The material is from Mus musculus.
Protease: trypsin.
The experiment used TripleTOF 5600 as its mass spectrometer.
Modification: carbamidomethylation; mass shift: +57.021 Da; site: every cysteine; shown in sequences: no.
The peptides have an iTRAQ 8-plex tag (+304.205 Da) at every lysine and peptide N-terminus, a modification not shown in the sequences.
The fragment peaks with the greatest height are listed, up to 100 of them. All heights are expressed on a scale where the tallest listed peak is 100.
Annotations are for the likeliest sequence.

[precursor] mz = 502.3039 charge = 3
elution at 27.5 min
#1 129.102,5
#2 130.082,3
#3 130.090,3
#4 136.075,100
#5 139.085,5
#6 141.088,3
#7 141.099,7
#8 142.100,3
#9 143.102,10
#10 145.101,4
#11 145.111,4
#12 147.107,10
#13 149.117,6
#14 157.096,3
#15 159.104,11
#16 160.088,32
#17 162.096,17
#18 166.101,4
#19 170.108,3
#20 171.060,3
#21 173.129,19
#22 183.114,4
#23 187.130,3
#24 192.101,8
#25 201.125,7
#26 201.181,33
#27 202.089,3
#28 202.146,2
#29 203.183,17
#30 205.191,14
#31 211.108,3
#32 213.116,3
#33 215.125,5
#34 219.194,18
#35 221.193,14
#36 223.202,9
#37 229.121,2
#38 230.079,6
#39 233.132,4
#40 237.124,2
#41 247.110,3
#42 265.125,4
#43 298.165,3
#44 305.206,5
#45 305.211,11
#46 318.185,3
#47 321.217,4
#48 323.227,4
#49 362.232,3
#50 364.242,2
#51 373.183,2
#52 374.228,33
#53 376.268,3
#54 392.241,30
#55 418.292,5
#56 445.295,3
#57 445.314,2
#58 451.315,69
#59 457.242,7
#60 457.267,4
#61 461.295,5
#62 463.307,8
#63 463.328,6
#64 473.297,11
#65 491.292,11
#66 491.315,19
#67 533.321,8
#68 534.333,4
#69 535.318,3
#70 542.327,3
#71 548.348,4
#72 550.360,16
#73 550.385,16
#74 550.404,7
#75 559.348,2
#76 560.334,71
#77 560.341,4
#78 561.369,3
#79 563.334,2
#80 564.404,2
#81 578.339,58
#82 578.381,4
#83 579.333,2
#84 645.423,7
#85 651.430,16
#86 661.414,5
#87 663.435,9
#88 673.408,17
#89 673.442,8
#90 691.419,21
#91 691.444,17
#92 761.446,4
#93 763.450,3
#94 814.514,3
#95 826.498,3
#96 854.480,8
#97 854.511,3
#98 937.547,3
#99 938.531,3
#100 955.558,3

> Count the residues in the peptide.
The peptide is 8 residues long.

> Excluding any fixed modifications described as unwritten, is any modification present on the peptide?
No.

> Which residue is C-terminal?
The residue is lysine (K).

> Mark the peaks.
451.315 y1, 550.385 y2, 651.430 y3, 814.514 y4, 392.241 b1, 491.315 b2, 578.339 b3, 691.419 b4, 854.480 b5, 955.558 b6, 548.348 y7-H2O^2+, 473.297 b2-H2O, 560.334 b3-H2O, 673.408 b4-H2O, 937.547 b6-H2O, 364.242 a1, 463.307 a2, 550.360 a3, 136.075 imm. Y, 305.211 tag ion

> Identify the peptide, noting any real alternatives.
SVSLYTVK [90%]

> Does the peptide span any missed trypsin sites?
There are none.